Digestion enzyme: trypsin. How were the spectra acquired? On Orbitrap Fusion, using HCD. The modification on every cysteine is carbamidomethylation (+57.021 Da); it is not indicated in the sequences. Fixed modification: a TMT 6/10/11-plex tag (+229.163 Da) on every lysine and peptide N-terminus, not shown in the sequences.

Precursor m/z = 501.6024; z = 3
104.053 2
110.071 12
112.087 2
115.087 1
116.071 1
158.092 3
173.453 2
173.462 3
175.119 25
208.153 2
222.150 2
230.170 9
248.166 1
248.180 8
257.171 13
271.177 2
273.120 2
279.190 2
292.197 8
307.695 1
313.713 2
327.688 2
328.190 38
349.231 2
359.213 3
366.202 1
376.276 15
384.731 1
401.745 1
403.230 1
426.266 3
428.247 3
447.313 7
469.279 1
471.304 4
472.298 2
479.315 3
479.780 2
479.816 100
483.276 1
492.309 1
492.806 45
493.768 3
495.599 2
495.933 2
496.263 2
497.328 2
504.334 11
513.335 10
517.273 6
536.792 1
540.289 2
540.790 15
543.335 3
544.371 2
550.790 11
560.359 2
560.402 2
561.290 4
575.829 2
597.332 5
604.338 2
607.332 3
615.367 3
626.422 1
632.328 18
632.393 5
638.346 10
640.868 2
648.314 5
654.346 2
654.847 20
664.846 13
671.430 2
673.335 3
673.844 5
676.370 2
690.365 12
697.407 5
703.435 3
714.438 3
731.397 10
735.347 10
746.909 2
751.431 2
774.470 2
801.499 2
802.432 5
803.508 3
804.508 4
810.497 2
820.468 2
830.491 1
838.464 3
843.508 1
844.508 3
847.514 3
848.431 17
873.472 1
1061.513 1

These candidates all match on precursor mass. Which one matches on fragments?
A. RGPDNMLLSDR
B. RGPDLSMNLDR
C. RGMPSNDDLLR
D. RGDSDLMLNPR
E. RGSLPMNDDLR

Option: B; peptide: RGPDLSMNLDR.

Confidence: 99%
Peak labels: 328.190 b4²⁺ | 175.119 y1 | 848.431 y7 | 664.846 b10²⁺ | 550.790 b8²⁺ | 638.346 b4-NH3 | 735.347 y6 | 230.170 cleaved tag | 517.273 y4 | 648.314 y5 | 158.092 y1-NH3 | 426.266 b2-NH3 | 493.768 b7²⁺ | 838.464 b6-NH3 | 428.247 b6²⁺ | 607.332 b9²⁺ | 751.431 b5-NH3 | 496.263 precursor-NH3³⁺ isotope | 495.933 precursor-NH3³⁺ | 112.087 R-NH3 immonium | 495.599 precursor-H2O³⁺ | 222.150 b2²⁺ | 104.053 M immonium | 273.120 y2-NH3 | 403.230 y3 | 384.731 b5²⁺